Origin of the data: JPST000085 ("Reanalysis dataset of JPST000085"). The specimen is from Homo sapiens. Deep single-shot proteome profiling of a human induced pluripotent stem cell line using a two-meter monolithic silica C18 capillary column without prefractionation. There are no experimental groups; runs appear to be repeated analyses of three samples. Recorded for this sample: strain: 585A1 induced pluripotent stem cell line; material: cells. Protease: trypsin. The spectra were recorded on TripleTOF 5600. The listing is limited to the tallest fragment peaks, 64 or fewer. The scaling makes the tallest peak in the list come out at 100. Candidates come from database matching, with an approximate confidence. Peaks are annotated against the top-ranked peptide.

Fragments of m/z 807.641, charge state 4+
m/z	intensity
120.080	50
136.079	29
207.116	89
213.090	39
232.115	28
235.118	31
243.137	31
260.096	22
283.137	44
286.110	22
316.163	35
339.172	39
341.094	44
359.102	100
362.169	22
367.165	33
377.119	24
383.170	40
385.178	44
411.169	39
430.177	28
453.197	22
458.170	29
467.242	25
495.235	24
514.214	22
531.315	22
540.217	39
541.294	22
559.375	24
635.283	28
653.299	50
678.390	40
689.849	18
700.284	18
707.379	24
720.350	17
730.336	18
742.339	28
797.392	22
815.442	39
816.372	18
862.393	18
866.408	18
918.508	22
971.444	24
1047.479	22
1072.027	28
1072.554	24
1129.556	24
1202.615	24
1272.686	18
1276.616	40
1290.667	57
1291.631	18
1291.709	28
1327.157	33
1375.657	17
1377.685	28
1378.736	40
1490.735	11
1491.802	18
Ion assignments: {"Imm-F": 120.080, "b3-H2O": 359.102, "b3": 377.119, "b4-H2O": 458.170, "y5": 531.315, "y6": 678.390, "y7": 815.442, "y19 2+": 1072.027, "y11": 1290.667, "y23 2+": 1327.157, "y12": 1377.685}
Interpretation: ESC(+57.02)VVSFYLSADHELLSPTNYHFLSSPK
Estimated probability: 90%
Modifications: carbamidomethylation on C3
Formula: C146H215N35O46S
Calculated mass: 3226.5281 Da
Share of listed intensity explained: 24%
Protein match: Beta-mannosidase (MANBA, O00462)
Organism: Homo sapiens
Residues whose order the peaks leave open: E1-C3, S6-L9, S10-L16, P18-Y21, L24-K28